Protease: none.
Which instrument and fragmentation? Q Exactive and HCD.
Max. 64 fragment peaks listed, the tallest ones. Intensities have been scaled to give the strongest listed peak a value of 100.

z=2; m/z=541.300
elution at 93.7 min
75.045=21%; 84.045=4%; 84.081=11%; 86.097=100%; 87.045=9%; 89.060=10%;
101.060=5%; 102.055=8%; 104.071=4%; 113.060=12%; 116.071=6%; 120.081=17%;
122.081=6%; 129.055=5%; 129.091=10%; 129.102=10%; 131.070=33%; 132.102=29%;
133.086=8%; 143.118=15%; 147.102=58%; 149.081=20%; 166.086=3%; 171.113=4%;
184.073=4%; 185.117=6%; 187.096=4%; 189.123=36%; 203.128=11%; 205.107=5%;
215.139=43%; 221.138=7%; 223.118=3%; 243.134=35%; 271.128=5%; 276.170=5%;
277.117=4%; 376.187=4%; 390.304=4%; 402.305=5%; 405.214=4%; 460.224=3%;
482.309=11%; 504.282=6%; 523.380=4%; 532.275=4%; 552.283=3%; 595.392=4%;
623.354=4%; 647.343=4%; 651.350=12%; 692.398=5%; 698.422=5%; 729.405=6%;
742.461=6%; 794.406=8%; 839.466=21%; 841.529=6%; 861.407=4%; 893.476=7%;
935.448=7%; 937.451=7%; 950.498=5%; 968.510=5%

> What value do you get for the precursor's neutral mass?
1080.585 Da, obtained as 2 × (m/z − 1.00728).

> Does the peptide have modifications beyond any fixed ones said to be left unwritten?
Modifications to report: none.

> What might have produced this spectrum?
LEFKEFVGL
Estimated probability: 0.99
Could also be: none found

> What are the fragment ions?
84.045 (E-H2O immonium); 84.081 (K-NH3 immonium); 86.097 (L/I immonium); 102.055 (E immonium); 120.081 (F immonium); 132.102 (y1); 171.113 (y2-H2O); 189.123 (y2); 215.139 (a2); 243.134 (b2); 276.170 (internal-FK); 277.117 (internal-EF); 376.187 (internal-EFV); 405.214 (internal-EFK); 504.282 (internal-KEFV); 552.283 (internal-FKEF); 647.343 (b5); 692.398 (y6); 794.406 (b6); 839.466 (y7); 893.476 (b7); 950.498 (b8); 968.510 (y8)

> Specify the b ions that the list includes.
b2, b5, b6, b7 and b8.

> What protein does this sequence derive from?
Adrenocortical dysplasia protein homolog (ACD, Q96AP0), residues 370 to 378.